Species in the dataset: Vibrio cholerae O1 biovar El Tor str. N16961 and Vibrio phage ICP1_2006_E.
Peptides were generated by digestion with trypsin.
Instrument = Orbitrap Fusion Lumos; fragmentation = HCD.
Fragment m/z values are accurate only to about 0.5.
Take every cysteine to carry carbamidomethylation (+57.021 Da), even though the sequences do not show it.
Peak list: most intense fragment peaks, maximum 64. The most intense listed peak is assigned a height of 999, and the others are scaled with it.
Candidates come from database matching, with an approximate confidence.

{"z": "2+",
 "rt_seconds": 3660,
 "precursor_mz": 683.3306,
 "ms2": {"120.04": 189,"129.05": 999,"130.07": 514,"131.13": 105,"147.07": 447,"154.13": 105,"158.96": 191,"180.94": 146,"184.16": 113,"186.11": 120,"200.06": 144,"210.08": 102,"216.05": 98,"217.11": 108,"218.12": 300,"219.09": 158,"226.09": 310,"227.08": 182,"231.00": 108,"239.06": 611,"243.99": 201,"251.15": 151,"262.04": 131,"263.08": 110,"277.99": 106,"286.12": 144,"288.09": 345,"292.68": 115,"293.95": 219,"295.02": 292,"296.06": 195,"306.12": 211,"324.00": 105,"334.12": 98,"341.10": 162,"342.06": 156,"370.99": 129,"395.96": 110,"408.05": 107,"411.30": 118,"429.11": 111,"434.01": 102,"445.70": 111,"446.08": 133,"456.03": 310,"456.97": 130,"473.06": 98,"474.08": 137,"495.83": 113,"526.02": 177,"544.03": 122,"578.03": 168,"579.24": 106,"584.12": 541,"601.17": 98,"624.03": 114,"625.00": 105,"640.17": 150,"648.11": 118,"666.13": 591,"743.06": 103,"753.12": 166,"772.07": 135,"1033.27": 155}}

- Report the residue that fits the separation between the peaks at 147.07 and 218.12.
  Peak-to-peak difference 71.05; matches alanine (A), residue mass 71.04.

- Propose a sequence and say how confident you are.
  QDDDKWFNVAK (prob. 99%)

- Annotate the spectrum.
  y1 (147.07), y2 (218.12), b2 (243.99), b4 (474.08), y1-H2O (129.05), y2-H2O (200.06), b2-H2O (226.09), b3-H2O (341.10), b4-H2O (456.03), b5-H2O (584.12), a2 (216.05), a4 (446.08), imm. F (120.04), imm. W (158.96)

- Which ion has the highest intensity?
  The signal at m/z 129.05 is annotated y1-H2O: the last residue (K), charge 1+ after loss of water.

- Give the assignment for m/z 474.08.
  What appears at m/z 474.08 is b4, namely the first 4 residues (QDDD), charge 1+.

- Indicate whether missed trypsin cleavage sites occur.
  missed=1; after K5.